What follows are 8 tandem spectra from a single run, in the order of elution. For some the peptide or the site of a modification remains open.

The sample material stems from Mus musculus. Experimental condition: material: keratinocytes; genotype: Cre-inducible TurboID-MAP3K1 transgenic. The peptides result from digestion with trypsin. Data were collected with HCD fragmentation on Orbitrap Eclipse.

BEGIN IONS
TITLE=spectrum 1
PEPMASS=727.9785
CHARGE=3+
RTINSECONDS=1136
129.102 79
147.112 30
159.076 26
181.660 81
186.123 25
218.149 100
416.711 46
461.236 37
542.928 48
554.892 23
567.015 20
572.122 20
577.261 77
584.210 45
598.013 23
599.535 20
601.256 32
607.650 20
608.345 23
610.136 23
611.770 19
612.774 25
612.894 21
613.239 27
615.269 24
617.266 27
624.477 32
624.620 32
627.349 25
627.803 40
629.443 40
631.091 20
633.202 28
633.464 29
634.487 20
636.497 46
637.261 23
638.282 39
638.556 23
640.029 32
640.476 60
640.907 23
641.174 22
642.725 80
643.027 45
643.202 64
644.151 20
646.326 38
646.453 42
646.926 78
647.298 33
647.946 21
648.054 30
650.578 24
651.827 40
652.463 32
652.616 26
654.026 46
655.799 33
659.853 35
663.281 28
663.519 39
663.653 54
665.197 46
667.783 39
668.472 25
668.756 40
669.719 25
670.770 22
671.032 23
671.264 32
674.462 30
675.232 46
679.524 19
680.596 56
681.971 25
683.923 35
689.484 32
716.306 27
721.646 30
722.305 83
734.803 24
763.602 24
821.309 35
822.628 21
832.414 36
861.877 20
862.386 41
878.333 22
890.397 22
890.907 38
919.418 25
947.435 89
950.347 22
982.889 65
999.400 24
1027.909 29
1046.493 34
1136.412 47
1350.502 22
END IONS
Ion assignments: 218.149: y2 | 947.435: y10 | 722.305: prec-NH3+++ | 129.102: y1-H2O | 982.889: b19++ | 1136.412: b10 | 416.711: y9++ | 461.236: y5 | 832.414: y9 | 821.309: b8 | 1046.493: y11 | 647.298: y7 | 147.112: y1 | 186.123: b2 | 950.347: b9 | 1350.502: b12
Possible sequences:
1. KGTGDC[+57.0215]SDEE[+57.0215]VDGKADGADAK, probability 65%

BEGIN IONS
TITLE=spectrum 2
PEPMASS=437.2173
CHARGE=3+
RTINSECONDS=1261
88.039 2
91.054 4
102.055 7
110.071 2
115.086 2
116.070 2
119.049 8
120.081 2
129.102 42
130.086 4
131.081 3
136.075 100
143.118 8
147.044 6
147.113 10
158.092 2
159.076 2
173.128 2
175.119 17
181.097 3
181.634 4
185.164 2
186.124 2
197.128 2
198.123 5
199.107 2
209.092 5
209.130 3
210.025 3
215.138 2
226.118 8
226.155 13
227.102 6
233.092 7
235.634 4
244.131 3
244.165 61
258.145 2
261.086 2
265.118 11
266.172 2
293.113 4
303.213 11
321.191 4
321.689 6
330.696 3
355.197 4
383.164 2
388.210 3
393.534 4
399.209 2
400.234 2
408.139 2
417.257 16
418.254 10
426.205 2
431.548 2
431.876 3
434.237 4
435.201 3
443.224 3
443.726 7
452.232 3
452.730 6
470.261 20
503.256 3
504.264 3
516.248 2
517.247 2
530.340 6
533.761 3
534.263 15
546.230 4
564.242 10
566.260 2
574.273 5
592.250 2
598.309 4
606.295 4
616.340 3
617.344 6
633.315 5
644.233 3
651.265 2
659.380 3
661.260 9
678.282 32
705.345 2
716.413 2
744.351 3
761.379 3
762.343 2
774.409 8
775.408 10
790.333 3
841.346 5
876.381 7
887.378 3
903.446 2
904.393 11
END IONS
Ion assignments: 136.075: immonium Y | 175.119: y1 | 417.257: y3 | 303.213: y2 | 774.409: y6 | 226.118: b2-H2O | 102.055: immonium E | 227.102: b2-NH3 | 530.340: y4 | 321.191: y5-H2O++ | 244.131: b2 | 533.761: y8++ | 659.380: y5 | 443.224: y7-H2O++ | 209.130: y3++ | 452.232: y7++ | 903.446: y7 | 400.234: y3-NH3 | 88.039: a1 | 651.265: b5 | 431.548: prec-NH3+++ | 158.092: y1-NH3 | 408.139: internal-YED
Possible sequences:
1. [+27.9949]-SKYEDEINKR, probability 60%
2. S[+27.9949]KYEDEINKR, probability 15%
3. SK[+27.9949]YEDEINKR, probability 15%
Positional isomers that this scan does not fully resolve.

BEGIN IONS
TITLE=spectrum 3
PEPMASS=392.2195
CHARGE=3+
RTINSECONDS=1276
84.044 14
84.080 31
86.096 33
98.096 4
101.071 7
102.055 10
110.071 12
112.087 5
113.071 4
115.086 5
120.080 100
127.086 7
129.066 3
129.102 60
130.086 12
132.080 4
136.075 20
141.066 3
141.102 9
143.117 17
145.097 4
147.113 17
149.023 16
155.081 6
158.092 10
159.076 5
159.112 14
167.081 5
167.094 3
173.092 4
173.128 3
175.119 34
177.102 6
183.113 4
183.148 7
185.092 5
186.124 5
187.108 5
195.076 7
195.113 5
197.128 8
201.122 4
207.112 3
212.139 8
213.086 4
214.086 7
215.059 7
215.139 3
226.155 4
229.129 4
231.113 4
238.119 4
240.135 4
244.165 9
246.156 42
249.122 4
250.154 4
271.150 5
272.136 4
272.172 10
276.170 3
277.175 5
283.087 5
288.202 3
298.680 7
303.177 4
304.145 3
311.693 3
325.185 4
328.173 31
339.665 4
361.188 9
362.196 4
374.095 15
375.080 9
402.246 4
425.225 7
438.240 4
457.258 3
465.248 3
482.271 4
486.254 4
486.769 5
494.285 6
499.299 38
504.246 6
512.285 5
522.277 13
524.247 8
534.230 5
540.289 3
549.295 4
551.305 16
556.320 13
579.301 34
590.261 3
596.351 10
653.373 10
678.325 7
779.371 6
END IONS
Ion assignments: 499.299: y4 | 579.301: b6 | 175.119: y1 | 86.096: immonium L/I | 328.173: b3 | 551.305: a6 | 522.277: b5 | 653.373: y6 | 158.092: y1-NH3 | 596.351: y5 | 298.680: y5++ | 425.225: b4 | 494.285: a5 | 271.150: b2 | 112.087: immonium R-NH3 | 482.271: y4-NH3 | 325.185: internal-PIN | 402.246: y3 | 272.136: y2-NH3 | 250.154: y4++
Possible sequences:
1. [+57.0215]-RGGPPGPPINR, probability 50%

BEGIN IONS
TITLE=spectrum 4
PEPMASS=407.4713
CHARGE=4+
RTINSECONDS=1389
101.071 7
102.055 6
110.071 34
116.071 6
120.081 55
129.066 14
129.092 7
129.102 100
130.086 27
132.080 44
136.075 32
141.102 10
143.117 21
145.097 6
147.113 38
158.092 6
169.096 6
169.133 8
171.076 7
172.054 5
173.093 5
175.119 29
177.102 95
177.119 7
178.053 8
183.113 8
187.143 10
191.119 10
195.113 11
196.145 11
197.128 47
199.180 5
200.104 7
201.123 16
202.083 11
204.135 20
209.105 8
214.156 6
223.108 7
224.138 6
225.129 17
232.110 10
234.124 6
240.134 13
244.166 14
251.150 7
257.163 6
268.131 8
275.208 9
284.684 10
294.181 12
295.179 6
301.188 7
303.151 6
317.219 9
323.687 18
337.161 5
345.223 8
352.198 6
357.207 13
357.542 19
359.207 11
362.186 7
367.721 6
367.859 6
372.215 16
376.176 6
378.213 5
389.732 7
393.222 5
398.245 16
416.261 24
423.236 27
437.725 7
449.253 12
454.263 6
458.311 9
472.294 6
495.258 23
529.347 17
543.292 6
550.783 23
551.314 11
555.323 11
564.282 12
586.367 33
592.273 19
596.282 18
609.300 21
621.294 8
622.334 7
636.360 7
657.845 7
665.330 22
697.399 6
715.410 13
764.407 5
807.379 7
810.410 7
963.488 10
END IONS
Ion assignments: 129.102: y1-H2O | 147.113: y1 | 110.071: immonium H | 423.236: b8-H2O++ | 130.086: y1-NH3 | 550.783: y9++ | 665.330: y5 | 323.687: b6-H2O++ | 225.129: y3++ | 449.253: y3 | 564.282: y4 | 359.207: b7-H2O++ | 963.488: y8 | 101.071: a1 | 301.188: y2-NH3 | 437.725: y7-H2O++ | 657.845: y11++ | 214.156: a2 | 352.198: internal-TLH | 224.138: b2-H2O | 295.179: b3-H2O | 764.407: y6 | 337.161: internal-HAQ
Possible sequences:
1. QIATLHAQVTDMK[+43.0058]K, probability 80%

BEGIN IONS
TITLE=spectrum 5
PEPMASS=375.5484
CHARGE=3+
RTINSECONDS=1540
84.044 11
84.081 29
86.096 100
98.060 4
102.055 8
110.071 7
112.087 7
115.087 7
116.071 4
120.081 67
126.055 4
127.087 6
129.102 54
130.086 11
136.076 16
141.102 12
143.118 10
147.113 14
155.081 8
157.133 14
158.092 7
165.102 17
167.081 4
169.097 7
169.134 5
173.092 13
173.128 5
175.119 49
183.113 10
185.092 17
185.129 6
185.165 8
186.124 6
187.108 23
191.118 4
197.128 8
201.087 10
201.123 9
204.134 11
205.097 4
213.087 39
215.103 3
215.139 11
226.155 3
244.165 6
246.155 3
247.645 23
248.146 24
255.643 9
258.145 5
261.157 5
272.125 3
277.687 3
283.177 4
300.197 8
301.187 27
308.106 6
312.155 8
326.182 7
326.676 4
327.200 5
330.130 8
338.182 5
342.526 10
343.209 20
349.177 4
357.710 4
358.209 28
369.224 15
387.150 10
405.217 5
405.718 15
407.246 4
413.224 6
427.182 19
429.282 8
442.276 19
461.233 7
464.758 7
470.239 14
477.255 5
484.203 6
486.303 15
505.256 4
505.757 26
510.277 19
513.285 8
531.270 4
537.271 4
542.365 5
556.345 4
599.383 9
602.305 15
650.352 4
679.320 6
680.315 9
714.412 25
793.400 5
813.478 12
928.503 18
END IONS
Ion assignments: 86.096: immonium L/I | 129.102: y1-H2O | 84.081: immonium K-NH3 | 301.187: y3 | 714.412: y6 | 427.182: internal-PDVD | 928.503: y8 | 486.303: y4 | 147.113: y1 | 813.478: y7 | 130.086: y1-NH3 | 342.526: y9+++ | 599.383: y5 | 197.128: b2 | 312.155: b3 | 513.285: y9++ | 330.130: internal-DVD | 300.197: y5++ | 464.758: y8++ | 244.165: y2 | 169.134: a2 | 283.177: y3-H2O | 407.246: y7++ | 357.710: y6++ | 226.155: y2-H2O
Possible sequences:
1. VPDVDIK[+57.0215]GPK, probability 55%
2. VPDVD[+57.0215]IKGPK, probability 20%
Positional isomers that this scan does not fully resolve.

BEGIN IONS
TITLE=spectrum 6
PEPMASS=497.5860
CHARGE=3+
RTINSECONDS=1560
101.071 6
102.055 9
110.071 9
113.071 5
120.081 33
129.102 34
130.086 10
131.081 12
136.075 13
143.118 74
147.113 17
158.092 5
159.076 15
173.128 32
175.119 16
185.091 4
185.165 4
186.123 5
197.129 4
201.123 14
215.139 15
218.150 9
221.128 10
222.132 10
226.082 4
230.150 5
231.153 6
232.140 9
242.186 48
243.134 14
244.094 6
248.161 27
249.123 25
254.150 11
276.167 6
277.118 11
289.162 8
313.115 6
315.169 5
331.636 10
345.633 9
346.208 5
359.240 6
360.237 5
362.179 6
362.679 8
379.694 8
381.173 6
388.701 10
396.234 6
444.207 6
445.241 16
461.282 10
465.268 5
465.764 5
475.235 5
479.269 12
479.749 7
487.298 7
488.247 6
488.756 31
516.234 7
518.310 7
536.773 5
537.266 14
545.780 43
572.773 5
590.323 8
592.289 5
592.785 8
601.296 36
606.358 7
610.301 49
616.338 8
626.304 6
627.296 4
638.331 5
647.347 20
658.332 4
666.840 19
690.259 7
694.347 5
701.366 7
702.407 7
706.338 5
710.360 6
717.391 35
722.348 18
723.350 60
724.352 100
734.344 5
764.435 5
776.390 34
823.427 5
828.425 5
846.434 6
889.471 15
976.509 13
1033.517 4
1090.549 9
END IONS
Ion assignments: 610.301: y10++ | 545.780: y9++ | 601.296: y10-H2O++ | 776.390: y6 | 488.756: y8++ | 647.347: y5 | 666.840: y11++ | 175.119: y1 | 445.241: y7++ | 889.471: y7 | 159.076: b2 | 537.266: y9-NH3++ | 976.509: y8 | 131.081: a2 | 254.150: b3-H2O | 461.282: y4 | 388.701: y6++ | 1090.549: y9 | 232.140: y2 | 102.055: immonium E | 379.694: y6-H2O++ | 479.749: y8-H2O++ | 516.234: internal-SLEE[+57.0215] | 710.360: y12++ | 444.207: internal-SLEN | 536.773: y9-H2O++ | 158.092: y1-NH3 | 360.237: y3 | 315.169: y5-H2O++ | 658.332: y11-NH3++
Possible sequences:
1. ASLENSLEE[+57.0215]TKGR, probability 60%
2. ASLENSLE[+57.0215]ETKGR, probability 10%
Positional isomers that this scan does not fully resolve.

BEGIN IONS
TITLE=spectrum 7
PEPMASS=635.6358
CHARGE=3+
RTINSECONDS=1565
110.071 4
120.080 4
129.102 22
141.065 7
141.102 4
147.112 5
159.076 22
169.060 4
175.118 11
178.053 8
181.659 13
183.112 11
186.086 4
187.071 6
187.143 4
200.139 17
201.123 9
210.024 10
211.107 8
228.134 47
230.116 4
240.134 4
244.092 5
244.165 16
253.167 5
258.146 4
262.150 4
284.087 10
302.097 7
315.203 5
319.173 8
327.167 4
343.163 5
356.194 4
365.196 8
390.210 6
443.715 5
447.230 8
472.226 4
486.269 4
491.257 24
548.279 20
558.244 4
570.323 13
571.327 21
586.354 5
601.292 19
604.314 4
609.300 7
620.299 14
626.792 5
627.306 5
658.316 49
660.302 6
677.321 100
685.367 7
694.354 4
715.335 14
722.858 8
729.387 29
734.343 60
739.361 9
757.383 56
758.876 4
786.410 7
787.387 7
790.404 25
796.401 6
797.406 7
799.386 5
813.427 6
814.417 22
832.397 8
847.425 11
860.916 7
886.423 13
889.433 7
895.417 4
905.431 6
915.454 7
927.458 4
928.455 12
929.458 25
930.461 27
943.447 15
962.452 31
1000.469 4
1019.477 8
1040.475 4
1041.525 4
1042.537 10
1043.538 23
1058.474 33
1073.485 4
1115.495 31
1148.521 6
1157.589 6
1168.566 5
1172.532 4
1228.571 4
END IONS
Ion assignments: 677.321: y6 | 757.383: b7 | 658.316: b6 | 962.452: y8 | 1115.495: b10 | 729.387: a7 | 790.404: y7 | 491.257: y4 | 601.292: b5 | 943.447: b9 | 620.299: y5 | 886.423: b8 | 175.118: y1 | 284.087: internal-EDG-H2O | 1019.477: y9 | 915.454: a9 | 302.097: internal-EDG | 1148.521: y10 | 660.302: y6-NH3 | 390.210: y3 | 253.167: b2-NH3 | 343.163: internal-GD[+57.0215]L | 443.715: b8++ | 262.150: y2 | 472.226: b9++ | 1228.571: b11 | 558.244: b10++ | 486.269: b4
Possible sequences:
1. LRSEDGVEGD[+57.0215]LGETQSR, probability 40%
2. LRSEDGVE[+57.0215]GDLGETQSR, probability 20%
3. LRSED[+57.0215]GVEGDLGETQSR, probability 5%
Positional isomers that this scan does not fully resolve.

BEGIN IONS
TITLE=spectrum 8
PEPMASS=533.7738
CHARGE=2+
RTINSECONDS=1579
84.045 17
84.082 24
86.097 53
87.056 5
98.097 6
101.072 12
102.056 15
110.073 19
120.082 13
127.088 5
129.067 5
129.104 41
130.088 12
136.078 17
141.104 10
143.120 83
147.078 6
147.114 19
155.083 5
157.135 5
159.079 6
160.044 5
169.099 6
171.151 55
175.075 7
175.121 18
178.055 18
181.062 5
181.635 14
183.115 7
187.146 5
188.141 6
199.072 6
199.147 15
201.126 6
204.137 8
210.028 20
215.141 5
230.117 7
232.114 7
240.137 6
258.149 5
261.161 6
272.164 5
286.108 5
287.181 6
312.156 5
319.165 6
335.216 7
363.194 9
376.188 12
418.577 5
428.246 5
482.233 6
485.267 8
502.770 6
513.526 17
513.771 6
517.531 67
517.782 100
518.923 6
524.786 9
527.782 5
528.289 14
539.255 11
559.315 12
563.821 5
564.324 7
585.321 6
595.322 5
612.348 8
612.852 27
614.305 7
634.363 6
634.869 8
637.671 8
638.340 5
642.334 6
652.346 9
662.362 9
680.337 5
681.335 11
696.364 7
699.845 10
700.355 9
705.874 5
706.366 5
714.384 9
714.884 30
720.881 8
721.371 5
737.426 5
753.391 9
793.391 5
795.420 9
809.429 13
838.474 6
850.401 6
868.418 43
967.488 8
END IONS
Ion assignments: 171.151: a2 | 86.097: immonium L/I | 868.418: y7 | 129.104: y1-H2O | 84.082: immonium K-NH3 | 147.114: y1 | 136.078: immonium Y | 199.147: b2 | 376.188: y3 | 130.088: y1-NH3 | 539.255: y4 | 753.391: y6 | 652.346: y5 | 204.137: y2 | 967.488: y8 | 850.401: y7-H2O
Possible sequences:
1. VVDTLYD[+57.0215]GK, probability 40%
2. VVD[+57.0215]TLYDGK, probability 30%
Positional isomers that this scan does not fully resolve.